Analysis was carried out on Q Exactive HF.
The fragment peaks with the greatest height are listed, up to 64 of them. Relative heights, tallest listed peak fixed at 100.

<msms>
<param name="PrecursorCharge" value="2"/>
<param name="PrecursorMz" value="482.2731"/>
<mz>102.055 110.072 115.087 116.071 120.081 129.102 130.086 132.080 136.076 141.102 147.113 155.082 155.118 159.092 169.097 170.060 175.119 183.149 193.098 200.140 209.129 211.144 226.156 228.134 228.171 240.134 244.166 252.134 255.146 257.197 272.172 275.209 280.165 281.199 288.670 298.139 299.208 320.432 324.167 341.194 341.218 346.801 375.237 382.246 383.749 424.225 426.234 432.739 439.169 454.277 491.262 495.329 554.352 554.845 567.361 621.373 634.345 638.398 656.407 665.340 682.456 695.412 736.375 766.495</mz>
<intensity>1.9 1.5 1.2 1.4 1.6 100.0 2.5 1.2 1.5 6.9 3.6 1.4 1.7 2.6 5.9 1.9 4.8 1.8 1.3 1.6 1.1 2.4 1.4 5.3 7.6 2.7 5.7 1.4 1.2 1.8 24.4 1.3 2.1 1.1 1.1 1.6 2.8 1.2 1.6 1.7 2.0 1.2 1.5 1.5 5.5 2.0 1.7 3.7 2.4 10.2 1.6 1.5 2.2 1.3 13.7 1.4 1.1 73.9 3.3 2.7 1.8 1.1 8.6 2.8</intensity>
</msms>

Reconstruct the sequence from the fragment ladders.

The precursor at m/z 482.2731 with charge 2+ has a neutral mass of 962.532 Da.

y series | from C-terminus | start H2O + H+ (19.018):
y1 175.119: +156.101 = R
y2 272.172: +97.053 = P
y3 439.169: +166.997 = S(+79.97)
y5 665.340: +226.171 = a mass that would fit L/I + L/I
y6 736.375: +71.035 = A
The gap from the last y ion to the whole peptide (MH+) is 227.16, which corresponds to possibly K + V (order not shown)

For the b series, read from the N-terminus and start from a proton (1.007):
b2 228.171: +227.164 = possibly K + V (order not shown)
b3 299.208: +71.037 = A

Partial sequence: (227.164 Da)A(226.171 Da)S(+79.97)PR.

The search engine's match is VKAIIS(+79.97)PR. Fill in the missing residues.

227.164: VK, 227.163 by calculation
226.171: II, 226.168 by calculation
The whole peptide comes to 962.531 Da, against 962.532 measured.

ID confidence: near certain, 99%
Interpreted peaks: [(175.119, "y1"), (200.140, "internal KA"), (211.144, "b2-NH3"), (228.171, "b2"), (255.146, "y2-NH3"), (272.172, "y2"), (281.199, "b3-H2O"), (299.208, "b3"), (324.167, "y5-H2O²⁺"), (341.194, "y3-H3PO4"), (383.749, "y7-H3PO4²⁺"), (424.225, "y7-NH3²⁺"), (432.739, "y7²⁺"), (439.169, "y3"), (454.277, "y4-H3PO4"), (567.361, "y5-H3PO4"), (638.398, "y6-H3PO4"), (665.340, "y5"), (736.375, "y6"), (766.495, "y7-H3PO4")]